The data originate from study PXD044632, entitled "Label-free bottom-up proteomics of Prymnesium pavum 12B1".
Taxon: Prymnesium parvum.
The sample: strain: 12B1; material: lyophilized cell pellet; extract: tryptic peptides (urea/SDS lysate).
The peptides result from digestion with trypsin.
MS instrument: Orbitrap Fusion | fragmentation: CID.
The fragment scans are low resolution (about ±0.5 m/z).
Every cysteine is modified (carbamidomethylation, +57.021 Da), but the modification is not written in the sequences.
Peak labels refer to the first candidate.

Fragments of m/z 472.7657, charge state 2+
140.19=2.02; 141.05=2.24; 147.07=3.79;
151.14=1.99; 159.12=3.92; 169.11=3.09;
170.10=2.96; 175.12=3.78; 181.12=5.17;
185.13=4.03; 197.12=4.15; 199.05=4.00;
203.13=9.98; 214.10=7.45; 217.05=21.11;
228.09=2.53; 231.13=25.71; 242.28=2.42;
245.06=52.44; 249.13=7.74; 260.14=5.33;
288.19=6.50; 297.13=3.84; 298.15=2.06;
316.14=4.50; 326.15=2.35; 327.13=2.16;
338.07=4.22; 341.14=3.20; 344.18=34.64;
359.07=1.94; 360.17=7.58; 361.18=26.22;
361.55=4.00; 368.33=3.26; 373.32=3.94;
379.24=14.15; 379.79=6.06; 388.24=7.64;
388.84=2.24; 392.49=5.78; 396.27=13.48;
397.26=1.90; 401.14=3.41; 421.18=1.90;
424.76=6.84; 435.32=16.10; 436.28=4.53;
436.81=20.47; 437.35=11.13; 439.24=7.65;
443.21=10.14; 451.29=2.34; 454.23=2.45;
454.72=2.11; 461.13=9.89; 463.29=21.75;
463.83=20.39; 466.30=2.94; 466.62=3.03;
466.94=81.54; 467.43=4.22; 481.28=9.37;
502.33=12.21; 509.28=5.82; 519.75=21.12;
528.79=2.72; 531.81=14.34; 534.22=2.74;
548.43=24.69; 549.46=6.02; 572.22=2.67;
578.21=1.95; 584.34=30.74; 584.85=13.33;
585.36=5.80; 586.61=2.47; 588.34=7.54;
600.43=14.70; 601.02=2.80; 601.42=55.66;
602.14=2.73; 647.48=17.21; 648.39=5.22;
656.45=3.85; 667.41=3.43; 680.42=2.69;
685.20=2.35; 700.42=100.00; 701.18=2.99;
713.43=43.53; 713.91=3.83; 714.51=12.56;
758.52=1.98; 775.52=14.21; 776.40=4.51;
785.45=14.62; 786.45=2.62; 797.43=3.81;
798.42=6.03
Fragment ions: 700.42 (y6) | 601.42 (y5) | 245.06 (b2) | 344.18 (b3) | 217.05 (a2) | 463.83 (precursor-H2O 2+) | 502.33 (y4) | 443.21 (b4) | 798.42 (b7) | 260.14 (y2) | 316.14 (a3) | 373.32 (y3) | 147.07 (y1) | 667.41 (b6-H2O) | 572.22 (b5) | 326.15 (b3-H2O)
Assignment: DEVVELLK
Estimated probability: 0.99
Modified residues: none
Chemical formula: C42H73N9O15
Calculated monoisotopic mass: 943.5226 Da
Precursor mass error: -6.1 ppm
Explained intensity: 32%
Bond coverage: 6 of 7
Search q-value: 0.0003
From protein: 3-isopropylmalate dehydratase (AB1Y20_018241, A0AB34JRF4)
Location: 887-894
Precursor neutral mass: 943.517 Da